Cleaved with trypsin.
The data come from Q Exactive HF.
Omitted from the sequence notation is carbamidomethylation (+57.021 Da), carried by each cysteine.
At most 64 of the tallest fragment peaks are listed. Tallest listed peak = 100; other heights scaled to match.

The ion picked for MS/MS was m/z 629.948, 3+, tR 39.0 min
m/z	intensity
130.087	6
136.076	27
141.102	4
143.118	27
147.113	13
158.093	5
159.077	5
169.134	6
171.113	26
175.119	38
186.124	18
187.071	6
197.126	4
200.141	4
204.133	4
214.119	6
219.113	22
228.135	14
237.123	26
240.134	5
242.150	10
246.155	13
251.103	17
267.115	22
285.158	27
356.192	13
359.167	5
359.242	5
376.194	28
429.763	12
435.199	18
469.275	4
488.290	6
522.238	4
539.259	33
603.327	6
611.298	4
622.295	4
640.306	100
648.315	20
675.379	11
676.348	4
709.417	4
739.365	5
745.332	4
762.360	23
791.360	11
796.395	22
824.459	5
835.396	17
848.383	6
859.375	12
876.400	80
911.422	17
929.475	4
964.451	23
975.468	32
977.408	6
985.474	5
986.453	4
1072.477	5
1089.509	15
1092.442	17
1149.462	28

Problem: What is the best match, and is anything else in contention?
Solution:
1. DYRPVCGEDGVTYSNR: 0.99

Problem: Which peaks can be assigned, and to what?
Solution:
- imm. Y, 136.08
- y1-NH3, 158.09
- y1, 175.12
- a2, 251.10
- y3-NH3, 359.17
- y3, 376.19
- b3, 435.20
- y4, 539.26
- y5-H2O, 622.30
- y5, 640.31
- y7, 796.40
- y8, 911.42
- b8, 977.41
- b9, 1092.44
- b10, 1149.46
Likely also present: GLNVNNCEIAR (2+), giving b2 171.11, y2 246.16, b3 285.16, y3 359.24, y5 648.32, y6 762.36, y7 876.40, y8 975.47, y9 1089.51